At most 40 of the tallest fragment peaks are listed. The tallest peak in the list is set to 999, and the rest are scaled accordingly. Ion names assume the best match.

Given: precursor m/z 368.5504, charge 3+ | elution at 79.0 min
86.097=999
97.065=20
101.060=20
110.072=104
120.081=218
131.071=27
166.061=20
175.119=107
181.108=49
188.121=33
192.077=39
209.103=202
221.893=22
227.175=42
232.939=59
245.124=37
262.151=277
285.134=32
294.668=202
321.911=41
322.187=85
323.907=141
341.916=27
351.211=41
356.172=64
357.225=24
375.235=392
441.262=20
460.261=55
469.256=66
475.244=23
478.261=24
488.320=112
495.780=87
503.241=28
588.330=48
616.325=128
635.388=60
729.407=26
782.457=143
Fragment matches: 86.097: imm L/I | 110.072: imm H | 120.081: imm F | 175.119: y(1) | 181.108: int(AH-CO) | 188.121: y(3)^2 | 209.103: int(AH) | 227.175: int(LL) | 245.124: y(2)-NH3 | 262.151: y(2) | 285.134: int(HF) | 322.187: b(3) | 356.172: int(AHF) | 357.225: y(3)-H2O | 375.235: y(3) | 441.262: a(4) | 460.261: y(7)^2 | 469.256: b(4) | 488.320: y(4) | 495.780: y(8)^2 | 503.241: int(AHFF) | 588.330: a(5) | 616.325: b(5) | 635.388: y(5) | 729.407: b(6) | 782.457: y(6)
Suggested sequence: IAHFFLLSR (prob. 99%)
Bond coverage: 8 of 8
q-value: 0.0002
Protein match: Uncharacterized protein (WBGene00274213, A0A2A6BNK8)
Position in protein: 498-506
Taxon: Pristionchus pacificus
Measured neutral mass: 1102.629 Da
Residues the ladder does not order: none

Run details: Organisms in this study: Caenorhabditis briggsae and Pristionchus pacificus. Sample details: material: whole animals (gravid adults); genotype: wild type; treatment: IgG control (rabbit IgG); time: adult; extract: immunoprecipitation. The enzyme used for digestion was trypsin. Mass spectrometer Q Exactive Plus, fragmentation HCD.